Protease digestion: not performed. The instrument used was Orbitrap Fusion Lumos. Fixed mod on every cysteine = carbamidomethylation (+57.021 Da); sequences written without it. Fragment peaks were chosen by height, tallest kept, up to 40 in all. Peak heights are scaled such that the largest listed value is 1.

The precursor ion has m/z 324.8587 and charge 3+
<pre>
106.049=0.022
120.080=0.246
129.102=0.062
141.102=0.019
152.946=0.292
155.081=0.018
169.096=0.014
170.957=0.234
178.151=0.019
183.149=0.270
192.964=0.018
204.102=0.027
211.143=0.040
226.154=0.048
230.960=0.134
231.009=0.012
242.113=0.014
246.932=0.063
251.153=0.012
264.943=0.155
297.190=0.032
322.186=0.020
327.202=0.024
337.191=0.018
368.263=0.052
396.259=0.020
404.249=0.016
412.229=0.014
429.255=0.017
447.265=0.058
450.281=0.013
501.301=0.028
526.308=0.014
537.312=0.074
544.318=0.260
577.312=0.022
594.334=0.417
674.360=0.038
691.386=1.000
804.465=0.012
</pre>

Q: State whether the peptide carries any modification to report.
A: No, none to report.

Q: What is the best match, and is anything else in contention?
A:
1. APIPGSKRF | confident, 99%

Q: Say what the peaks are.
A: y6+ = 691.386, y5+ = 594.334, int PI-CO = 183.149, F immonium = 120.080, y4+ = 537.312, int PI = 211.143, y6-NH3+ = 674.360, y5-NH3+ = 577.312, y2+ = 322.186, a2+ = 141.102, y6-H2O++ = 337.191, int PG = 155.081, int GSKR = 429.255, b2+ = 169.096, int PGSKR = 526.308, int PGS = 242.113, y3+ = 450.281, y7+ = 804.465

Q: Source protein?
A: Centrosome-associated protein 350 (CEP350, Q5VT06, Homo sapiens), residues 1312 to 1320.

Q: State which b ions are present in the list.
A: b2.

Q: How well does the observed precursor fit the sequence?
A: Computed m/z 324.8590, giving -1.0 ppm error.